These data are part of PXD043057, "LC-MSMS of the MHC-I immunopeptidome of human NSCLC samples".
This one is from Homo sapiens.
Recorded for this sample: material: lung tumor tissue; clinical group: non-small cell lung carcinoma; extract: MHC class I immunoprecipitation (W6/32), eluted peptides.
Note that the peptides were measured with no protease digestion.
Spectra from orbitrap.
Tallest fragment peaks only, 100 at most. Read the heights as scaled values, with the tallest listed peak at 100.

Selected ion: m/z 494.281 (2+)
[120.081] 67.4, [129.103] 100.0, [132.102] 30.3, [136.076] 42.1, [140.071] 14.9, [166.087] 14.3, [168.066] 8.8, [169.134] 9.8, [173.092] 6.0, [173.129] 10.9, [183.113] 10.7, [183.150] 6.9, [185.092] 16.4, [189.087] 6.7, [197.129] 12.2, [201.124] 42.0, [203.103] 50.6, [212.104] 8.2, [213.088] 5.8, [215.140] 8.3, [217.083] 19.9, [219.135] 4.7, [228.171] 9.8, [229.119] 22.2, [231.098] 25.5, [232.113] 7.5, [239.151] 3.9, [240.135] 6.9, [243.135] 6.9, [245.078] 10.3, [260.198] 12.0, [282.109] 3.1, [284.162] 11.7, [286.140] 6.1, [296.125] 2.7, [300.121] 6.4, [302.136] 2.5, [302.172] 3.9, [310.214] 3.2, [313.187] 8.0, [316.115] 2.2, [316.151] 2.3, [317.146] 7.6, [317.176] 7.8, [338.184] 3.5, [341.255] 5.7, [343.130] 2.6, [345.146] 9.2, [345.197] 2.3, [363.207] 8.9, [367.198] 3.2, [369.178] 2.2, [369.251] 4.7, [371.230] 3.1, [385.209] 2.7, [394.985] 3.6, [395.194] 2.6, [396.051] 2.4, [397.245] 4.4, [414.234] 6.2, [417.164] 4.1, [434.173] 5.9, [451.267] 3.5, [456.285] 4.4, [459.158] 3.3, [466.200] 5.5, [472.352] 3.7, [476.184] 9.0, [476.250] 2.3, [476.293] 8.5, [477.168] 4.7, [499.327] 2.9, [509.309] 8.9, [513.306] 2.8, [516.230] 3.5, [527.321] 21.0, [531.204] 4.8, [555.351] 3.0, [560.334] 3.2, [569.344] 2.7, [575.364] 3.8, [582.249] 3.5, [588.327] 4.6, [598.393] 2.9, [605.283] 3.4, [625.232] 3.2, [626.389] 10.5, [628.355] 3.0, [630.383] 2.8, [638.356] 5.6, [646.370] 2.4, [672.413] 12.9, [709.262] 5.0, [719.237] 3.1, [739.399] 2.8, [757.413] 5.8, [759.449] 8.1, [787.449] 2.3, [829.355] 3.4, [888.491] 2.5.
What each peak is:
m/z 132.102: y1+ +I
m/z 260.198: y2+ +K
m/z 363.207: y3+ +C
m/z 476.293: y4+ +I
m/z 575.364: y5+ +V
m/z 672.413: y6+ +P
m/z 759.449: y7+ +S
m/z 888.491: y8+ +E
m/z 229.119: b2+ +VE
m/z 316.151: b3+ +S
m/z 345.197: y3-H2O+
m/z 395.194: b4-H2O+
m/z 201.124: a2+
Match: VESPVICKI - 0.99
Mods: none | Elemental formula: C44H78N10O13S | Bond coverage: 8 of 8 | Neutral mass: 986.547 Da | Residues the ladder does not order: none